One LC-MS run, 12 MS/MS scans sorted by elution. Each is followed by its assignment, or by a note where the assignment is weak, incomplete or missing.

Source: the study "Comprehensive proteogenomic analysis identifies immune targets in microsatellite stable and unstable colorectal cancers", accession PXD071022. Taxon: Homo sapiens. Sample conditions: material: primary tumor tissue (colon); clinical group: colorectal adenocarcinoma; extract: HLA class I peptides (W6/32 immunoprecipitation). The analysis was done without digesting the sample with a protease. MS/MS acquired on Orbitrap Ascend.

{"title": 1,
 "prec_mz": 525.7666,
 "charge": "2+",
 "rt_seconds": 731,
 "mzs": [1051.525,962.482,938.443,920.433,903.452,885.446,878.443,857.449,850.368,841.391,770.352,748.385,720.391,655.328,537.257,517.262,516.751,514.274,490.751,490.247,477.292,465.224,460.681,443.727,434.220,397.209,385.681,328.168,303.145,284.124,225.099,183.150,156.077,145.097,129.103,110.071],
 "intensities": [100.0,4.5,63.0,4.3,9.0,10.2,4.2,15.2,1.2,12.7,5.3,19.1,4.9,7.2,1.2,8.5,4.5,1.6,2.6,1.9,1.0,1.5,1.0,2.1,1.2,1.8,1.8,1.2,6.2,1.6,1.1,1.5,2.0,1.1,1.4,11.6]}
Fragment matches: immonium H at 110.071, a2 at 145.097, y2 at 303.145, b8-18^2 at 434.220, y8^2 at 490.247, b5 at 514.274, y4 at 537.257, a7 at 720.391, b7 at 748.385, a8 at 857.449, y7 at 878.443, b8 at 885.446
First choice: ATGQRPHHF
Chance of being right: 95%
Runners-up: -
Modified residues: none
Bond coverage: 5 of 8
Organism: Homo sapiens
Neutral mass: 1049.519 Da
Stretches of unproven order: G3-R5, P6-H7

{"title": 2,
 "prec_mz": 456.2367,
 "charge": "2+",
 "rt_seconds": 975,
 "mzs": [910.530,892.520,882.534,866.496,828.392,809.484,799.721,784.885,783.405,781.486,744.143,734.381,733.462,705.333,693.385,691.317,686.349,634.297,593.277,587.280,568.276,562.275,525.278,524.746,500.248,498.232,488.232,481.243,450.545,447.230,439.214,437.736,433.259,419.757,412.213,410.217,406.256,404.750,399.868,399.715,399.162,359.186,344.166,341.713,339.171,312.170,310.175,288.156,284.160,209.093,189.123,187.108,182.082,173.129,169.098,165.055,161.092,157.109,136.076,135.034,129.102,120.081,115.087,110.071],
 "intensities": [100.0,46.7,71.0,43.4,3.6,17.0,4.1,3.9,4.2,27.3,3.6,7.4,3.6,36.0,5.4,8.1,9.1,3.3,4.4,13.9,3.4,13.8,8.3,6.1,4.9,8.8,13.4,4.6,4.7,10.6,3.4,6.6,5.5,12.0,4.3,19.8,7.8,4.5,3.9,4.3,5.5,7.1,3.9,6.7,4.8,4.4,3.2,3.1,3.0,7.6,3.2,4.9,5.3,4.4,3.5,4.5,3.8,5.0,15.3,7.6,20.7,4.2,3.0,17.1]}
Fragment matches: -
First choice: none found
Neutral mass: 910.459 Da

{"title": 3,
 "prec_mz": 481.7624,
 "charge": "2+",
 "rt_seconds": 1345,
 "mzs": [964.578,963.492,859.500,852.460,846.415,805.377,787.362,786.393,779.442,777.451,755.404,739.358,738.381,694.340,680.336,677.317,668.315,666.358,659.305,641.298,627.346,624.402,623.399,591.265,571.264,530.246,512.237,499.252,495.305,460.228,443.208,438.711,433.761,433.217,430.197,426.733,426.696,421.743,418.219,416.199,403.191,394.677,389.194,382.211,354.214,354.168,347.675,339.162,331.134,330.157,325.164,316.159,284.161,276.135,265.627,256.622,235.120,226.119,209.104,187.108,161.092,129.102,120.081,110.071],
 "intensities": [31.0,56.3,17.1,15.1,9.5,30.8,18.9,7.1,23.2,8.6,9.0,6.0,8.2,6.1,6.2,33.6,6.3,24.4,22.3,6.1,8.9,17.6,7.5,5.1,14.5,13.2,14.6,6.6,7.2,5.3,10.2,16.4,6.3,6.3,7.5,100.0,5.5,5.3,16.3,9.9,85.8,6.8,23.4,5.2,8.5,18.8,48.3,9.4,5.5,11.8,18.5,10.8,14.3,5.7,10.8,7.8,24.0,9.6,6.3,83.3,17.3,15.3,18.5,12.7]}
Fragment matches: -
First choice: unidentified
Neutral mass: 961.510 Da

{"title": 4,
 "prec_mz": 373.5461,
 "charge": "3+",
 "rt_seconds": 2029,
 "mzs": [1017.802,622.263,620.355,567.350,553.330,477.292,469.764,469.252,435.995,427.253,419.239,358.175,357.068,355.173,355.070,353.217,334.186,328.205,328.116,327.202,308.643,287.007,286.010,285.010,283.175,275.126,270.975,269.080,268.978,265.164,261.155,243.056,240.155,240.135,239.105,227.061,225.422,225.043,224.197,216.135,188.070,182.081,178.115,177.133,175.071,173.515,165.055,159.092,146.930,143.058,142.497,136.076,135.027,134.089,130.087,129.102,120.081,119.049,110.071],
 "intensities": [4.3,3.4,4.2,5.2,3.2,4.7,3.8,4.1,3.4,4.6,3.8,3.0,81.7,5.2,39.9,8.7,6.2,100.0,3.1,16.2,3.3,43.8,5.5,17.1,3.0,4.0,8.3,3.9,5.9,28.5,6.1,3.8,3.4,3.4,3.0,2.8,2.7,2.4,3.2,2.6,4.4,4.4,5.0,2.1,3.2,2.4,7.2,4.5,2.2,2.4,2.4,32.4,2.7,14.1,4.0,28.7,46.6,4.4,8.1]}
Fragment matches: -
First choice: unidentified
Neutral mass: 1117.616 Da

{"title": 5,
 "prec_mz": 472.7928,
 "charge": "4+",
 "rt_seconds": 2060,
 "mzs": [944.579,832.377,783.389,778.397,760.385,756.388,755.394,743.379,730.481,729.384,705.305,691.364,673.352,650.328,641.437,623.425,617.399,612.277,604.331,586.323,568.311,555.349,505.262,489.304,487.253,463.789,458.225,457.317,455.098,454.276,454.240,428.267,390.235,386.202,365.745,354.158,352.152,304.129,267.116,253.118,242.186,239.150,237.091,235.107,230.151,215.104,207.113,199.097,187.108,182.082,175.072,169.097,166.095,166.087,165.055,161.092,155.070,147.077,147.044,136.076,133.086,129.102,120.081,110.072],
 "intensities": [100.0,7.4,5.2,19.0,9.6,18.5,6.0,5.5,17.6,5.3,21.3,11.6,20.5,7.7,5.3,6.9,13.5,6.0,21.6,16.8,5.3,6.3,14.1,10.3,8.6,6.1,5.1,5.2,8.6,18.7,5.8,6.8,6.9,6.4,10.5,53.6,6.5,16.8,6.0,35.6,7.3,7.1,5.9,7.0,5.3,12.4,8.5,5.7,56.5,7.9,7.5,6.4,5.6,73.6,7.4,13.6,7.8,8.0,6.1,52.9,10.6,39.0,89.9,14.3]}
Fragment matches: -
First choice: no reliable match
Neutral mass: 1887.142 Da

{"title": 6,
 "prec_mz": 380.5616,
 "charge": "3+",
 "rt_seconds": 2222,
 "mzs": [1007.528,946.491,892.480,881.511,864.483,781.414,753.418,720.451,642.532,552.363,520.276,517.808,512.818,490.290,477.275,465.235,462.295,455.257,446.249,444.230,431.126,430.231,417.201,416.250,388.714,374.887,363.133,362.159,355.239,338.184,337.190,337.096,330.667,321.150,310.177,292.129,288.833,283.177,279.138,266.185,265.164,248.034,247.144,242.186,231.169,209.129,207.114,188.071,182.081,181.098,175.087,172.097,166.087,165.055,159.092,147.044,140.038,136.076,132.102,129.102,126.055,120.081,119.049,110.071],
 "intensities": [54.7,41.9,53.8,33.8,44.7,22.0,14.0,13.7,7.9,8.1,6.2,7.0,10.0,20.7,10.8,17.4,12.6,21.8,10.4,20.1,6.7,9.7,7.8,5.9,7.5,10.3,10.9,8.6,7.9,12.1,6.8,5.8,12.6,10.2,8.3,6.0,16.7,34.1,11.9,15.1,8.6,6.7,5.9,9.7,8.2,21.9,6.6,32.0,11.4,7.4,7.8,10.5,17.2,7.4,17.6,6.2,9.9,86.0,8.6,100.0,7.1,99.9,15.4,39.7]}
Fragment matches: immonium H at 110.071, y1 at 132.102, immonium Y at 136.076, y2 at 231.169, b5^2 at 337.190, parent-17^3 at 374.887, y7-17^2 at 416.250, b7-18^2 at 446.249, b7^2 at 455.257, internal PRVH at 490.290, y6 at 720.451, b7-17 at 892.480
First choice: KYQPRVHVI
Chance of being right: 75%
Runners-up: -
Neutral mass: 1138.663 Da

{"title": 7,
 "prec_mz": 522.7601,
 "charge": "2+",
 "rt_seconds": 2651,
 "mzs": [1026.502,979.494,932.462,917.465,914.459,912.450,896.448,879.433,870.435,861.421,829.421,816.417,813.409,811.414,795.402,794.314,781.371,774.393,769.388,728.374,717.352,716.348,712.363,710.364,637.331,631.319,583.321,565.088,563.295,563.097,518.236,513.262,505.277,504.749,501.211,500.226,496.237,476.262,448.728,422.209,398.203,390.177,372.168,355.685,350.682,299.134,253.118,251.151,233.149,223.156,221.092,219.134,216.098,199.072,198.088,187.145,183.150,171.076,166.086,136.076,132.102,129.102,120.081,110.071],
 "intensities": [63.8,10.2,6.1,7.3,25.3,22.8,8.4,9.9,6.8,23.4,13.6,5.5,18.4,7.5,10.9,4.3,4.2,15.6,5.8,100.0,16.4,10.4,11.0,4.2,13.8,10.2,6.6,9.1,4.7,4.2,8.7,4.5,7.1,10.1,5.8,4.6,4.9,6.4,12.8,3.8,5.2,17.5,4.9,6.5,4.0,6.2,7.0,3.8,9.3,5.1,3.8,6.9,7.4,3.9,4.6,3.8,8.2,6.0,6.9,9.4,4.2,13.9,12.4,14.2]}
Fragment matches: immonium H at 110.071, immonium F at 120.081, y1 at 166.086, b2-18 at 198.088, b2-17 at 199.072, b2 at 216.098, y2 at 253.118, b3-18 at 299.134, y6-18^2 at 355.685, y3-18 at 372.168, y3 at 390.177, internal PIQH at 476.262, y4-18 at 500.226, y4-17 at 501.211, y4 at 518.236, internal PIQHS at 563.295, y5 at 631.319, b6-18 at 637.331, y6-18 at 710.364, y6 at 728.374, b7-18 at 774.393, y7-18 at 811.414, y7 at 829.421, b8-18 at 861.421, b8 at 879.433
First choice: QSTPIQHSF
Chance of being right: 99%
Runners-up: -
Modified residues: none
Bond coverage: 7 of 8
Organism: Homo sapiens
Neutral mass: 1043.506 Da
Stretches of unproven order: Q1-S2

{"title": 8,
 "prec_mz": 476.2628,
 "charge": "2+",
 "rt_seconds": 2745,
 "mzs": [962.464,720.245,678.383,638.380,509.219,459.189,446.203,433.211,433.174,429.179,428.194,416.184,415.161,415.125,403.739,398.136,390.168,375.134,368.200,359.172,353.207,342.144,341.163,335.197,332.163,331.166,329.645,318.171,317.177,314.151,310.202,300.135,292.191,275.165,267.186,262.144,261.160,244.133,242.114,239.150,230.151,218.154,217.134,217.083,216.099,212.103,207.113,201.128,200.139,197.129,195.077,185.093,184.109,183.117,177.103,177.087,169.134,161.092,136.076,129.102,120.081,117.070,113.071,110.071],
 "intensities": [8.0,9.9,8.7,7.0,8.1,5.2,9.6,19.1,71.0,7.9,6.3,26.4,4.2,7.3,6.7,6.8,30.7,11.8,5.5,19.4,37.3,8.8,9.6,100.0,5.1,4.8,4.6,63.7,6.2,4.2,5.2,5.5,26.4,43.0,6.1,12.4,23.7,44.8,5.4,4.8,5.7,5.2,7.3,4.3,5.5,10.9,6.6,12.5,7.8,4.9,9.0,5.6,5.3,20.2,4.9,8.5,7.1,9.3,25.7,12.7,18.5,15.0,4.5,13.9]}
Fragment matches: -
First choice: no reliable match
Neutral mass: 950.511 Da

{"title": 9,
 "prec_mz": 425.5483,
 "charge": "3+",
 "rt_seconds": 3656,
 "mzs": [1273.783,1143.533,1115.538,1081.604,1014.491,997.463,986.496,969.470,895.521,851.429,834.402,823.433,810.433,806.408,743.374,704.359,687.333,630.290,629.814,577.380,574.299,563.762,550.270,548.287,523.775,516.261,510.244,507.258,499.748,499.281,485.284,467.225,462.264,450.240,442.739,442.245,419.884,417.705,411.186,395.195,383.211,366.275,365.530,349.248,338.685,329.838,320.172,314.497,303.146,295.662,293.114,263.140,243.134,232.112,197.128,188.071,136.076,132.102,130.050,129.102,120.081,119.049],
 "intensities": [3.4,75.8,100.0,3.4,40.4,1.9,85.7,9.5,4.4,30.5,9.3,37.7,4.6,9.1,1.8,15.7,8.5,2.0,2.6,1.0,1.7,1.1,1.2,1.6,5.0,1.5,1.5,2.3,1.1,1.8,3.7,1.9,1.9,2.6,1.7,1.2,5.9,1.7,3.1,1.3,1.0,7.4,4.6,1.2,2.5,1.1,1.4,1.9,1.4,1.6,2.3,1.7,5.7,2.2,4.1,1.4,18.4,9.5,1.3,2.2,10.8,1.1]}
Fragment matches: immonium F at 120.081, y1 at 132.102, immonium Y at 136.076, y2-18 at 243.134, internal YE at 293.114, b4^2 at 295.662, b2-17 at 303.146, b2 at 320.172, b6-17^2 at 417.705, b8-17^2 at 563.762, b5-17 at 687.333, b5 at 704.359, a6 at 823.433, b6-17 at 834.402, b6 at 851.429, a7 at 986.496, b7-17 at 997.463, b7 at 1014.491, a8 at 1115.538, b8 at 1143.533
First choice: YRNRNFYEL
Chance of being right: 95%
Runners-up: -
Modified residues: none
Bond coverage: 6 of 8
Organism: Homo sapiens
Neutral mass: 1273.623 Da
Stretches of unproven order: Y1-R2, N3-R4

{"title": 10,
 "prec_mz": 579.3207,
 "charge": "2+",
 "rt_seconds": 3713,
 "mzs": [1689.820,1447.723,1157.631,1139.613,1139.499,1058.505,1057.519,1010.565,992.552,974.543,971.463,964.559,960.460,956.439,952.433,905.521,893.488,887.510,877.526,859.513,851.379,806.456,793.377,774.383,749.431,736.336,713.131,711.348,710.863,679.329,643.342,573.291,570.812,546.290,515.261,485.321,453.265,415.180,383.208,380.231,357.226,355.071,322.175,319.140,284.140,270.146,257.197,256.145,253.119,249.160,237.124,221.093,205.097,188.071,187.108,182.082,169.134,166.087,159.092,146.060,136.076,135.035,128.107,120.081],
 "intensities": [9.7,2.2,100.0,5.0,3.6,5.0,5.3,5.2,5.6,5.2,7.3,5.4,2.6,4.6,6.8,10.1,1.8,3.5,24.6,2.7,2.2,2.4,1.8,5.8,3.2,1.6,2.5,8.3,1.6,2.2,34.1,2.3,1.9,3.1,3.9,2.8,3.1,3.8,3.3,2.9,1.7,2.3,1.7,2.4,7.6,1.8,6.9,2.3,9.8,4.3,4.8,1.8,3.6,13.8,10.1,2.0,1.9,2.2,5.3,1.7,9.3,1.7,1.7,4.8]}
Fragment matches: immonium F at 120.081, immonium Y at 136.076, y1 at 166.087, y2 at 253.119, b3 at 357.226, b8^2 at 453.265, b4 at 485.321, parent-17^2 at 570.812, b6 at 749.431, b7 at 806.456, a8 at 877.526, b8-18 at 887.510, b8 at 905.521, a9 at 964.559, b9-18 at 974.543, b9 at 992.552, parent at 1157.631
First choice: RSLKTYGVSF
Chance of being right: 98%
Runners-up: -
Modified residues: none
Bond coverage: 6 of 9
Organism: Homo sapiens
Neutral mass: 1156.627 Da
Stretches of unproven order: R1-L3, T5-Y6

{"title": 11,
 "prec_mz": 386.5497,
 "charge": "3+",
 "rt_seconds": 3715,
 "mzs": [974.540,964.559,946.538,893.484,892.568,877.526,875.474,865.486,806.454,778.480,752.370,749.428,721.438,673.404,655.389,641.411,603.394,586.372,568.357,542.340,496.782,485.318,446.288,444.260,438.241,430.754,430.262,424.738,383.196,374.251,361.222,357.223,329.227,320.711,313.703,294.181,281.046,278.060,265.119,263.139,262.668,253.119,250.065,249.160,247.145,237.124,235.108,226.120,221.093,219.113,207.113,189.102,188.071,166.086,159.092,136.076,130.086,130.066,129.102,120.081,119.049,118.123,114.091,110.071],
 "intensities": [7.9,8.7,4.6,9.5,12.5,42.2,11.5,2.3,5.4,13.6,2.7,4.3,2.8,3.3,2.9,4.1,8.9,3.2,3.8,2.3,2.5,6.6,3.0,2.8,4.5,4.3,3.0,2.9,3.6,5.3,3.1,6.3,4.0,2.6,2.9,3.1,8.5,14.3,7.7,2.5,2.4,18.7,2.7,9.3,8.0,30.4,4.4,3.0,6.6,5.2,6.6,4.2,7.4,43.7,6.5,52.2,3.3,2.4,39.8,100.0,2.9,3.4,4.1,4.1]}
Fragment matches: immonium F at 120.081, immonium Y at 136.076, y1 at 166.086, internal YG at 221.093, y2-18 at 235.108, internal TY-28 at 237.124, y2 at 253.119, internal TY at 265.119, a3 at 329.227, b3 at 357.223, b8-18^2 at 444.260, b4 at 485.318, b9^2 at 496.782, b5-18 at 568.357, b5 at 586.372, a6 at 721.438, b6 at 749.428, b7 at 806.454, b9-18 at 974.540
First choice: RSLKTYGVSF
Chance of being right: 98%
Runners-up: -
Modified residues: none
Bond coverage: 7 of 9
Organism: Homo sapiens
Neutral mass: 1156.627 Da
Stretches of unproven order: R1-L3

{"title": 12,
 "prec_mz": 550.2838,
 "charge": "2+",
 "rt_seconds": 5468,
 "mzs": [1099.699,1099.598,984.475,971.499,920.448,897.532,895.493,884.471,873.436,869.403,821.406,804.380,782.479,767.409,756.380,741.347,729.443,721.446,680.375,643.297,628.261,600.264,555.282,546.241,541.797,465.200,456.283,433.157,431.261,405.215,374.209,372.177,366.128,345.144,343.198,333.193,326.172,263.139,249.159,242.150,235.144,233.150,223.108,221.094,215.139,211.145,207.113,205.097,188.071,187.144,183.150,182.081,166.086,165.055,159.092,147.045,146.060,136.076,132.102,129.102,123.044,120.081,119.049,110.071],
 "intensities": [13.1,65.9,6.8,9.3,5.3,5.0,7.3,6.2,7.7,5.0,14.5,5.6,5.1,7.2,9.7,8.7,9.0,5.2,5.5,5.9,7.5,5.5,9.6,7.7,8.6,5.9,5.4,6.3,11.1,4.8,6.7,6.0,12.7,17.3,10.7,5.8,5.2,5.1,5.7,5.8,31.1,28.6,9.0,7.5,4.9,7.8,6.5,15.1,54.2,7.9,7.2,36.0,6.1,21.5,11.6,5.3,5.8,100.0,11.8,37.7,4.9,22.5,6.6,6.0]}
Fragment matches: -
First choice: no peptide assigned
Neutral mass: 1098.553 Da